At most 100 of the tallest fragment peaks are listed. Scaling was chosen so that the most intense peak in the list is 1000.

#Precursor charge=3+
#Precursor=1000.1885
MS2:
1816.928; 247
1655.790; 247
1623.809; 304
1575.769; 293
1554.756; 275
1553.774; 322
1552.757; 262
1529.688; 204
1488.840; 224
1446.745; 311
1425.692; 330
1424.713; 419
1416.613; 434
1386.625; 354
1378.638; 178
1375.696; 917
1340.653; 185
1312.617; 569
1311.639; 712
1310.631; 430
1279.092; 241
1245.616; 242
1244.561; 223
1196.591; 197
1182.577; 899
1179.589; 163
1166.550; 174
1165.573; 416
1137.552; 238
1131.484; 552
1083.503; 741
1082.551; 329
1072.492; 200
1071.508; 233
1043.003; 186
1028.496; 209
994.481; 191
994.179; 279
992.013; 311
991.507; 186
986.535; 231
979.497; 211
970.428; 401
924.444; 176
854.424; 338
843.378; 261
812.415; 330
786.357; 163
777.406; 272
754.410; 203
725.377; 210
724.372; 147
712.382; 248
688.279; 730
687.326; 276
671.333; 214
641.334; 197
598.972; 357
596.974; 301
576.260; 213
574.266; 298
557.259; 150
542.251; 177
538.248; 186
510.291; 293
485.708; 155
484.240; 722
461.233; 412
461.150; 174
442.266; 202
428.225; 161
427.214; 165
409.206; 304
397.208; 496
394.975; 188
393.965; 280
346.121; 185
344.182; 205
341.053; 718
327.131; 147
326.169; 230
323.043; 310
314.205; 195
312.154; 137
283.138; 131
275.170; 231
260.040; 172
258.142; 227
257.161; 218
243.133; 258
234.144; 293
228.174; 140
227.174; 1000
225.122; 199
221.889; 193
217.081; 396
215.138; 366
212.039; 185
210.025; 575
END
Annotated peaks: 234.14 -> y(2) | 397.21 -> y(3) | 510.29 -> y(4) | 641.33 -> y(5) | 1028.50 -> y(9) | 1165.57 -> y(10) | 1375.70 -> y(12) | 1446.75 -> y(13) | 1575.77 -> y(14) | 1816.93 -> y(16) | 688.28 -> b(6) | 970.43 -> b(9) | 485.71 -> b(9) 2+ | 1083.50 -> b(10) | 542.25 -> b(10) 2+ | 1182.58 -> b(11) | 712.38 -> b(13) 2+ | 1623.81 -> b(15) | 812.42 -> b(15) 2+ | 1179.59 -> b(22) 2+ | 924.44 -> y(8)-NH3 | 994.18 -> prec-H2O 3+ | 283.14 -> int. PGQ | 442.27 -> int. KIEA
Plausible peptides:
* SREEGEPGQIVKIEAPIHSSNVMLYSK (confidence 90%)
Chemical formula: C130H212N36O43S; Precursor mass error: +6.9 ppm; Explained intensity: 29%; Backbone bonds with an ion: 13 of 26; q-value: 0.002; Precursor neutral mass: 2997.544 Da; Order not shown by the fragments: S1-E6, P7-Q9, K12-I13, P16-I17, S19-V22, S26-K27

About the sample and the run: The biological source of the sample is Arabidopsis thaliana. The digest was prepared with trypsin. Mass spectrometer: Q Exactive.